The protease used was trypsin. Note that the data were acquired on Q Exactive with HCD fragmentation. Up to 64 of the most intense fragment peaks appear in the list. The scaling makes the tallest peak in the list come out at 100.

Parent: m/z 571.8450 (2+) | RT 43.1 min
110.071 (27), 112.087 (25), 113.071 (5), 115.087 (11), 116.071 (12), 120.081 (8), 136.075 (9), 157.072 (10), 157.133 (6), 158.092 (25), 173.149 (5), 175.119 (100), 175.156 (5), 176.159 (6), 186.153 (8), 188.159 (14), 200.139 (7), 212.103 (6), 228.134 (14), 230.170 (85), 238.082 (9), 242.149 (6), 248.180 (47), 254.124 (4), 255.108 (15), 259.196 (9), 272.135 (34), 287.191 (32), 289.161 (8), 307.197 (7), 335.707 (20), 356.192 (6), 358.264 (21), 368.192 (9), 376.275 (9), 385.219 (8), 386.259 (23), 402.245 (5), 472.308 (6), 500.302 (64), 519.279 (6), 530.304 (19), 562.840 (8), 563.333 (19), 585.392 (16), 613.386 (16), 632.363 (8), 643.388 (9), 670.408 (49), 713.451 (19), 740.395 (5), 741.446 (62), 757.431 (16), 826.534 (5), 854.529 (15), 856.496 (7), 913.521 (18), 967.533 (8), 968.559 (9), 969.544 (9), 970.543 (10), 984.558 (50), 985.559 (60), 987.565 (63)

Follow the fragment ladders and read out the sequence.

The uncharged mass of the precursor at m/z 571.8450 (2+) is 1141.675 Da.

Here is the y series, read from the C-terminus and starting from water plus a proton (19.018):
y1 175.119: +156.101 = R
y2 289.161: +114.042 = N
y3 402.245: +113.084 = L/I
y? 530.304: +128.059 = a mass that would fit Q, or A + G
y? 643.388: +113.084 = L/I
y? 757.431: +114.043 = N
y? 856.496: +99.065 = V
Going from the last y ion to the whole peptide (MH+): 286.19 = G with the terminal +229.16

The b series is read from the N-terminus and starts from a proton (1.007):
b1 287.191: +286.184 = G with the terminal +229.16
b2 386.259: +99.068 = V
b3 500.302: +114.043 = N
b4 613.386: +113.084 = L/I
b5 670.408: +57.022 = G
b6 741.446: +71.038 = A
b7 854.529: +113.083 = L/I
What is left from the last b ion to MH+ less water: 270.14 = a mass that would fit N + R

The match is [TMT6plex]-GVNIGALNR (calculated mass 1141.677 Da). Telling L from I takes more than these masses.

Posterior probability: 99%
Peak annotations: 175.119 is y1, 289.161 is y2, 402.245 is y3, 530.304 is y5, 643.388 is y6, 757.431 is y7, 856.496 is y8, 287.191 is b1, 386.259 is b2, 500.302 is b3, 613.386 is b4, 670.408 is b5, 741.446 is b6, 854.529 is b7, 158.092 is y1-NH3, 272.135 is y2-NH3, 385.219 is y3-NH3, 259.196 is a1, 358.264 is a2, 472.308 is a3, 585.392 is a4, 713.451 is a6, 826.534 is a7, 562.840 is prec-H2O^2, 563.333 is prec-NH3^2, 200.139 is int NI-CO, 228.134 is int NI, 242.149 is int IGA, 356.192 is int NIGA, 112.087 is imm(R-NH3), 230.170 is intact tag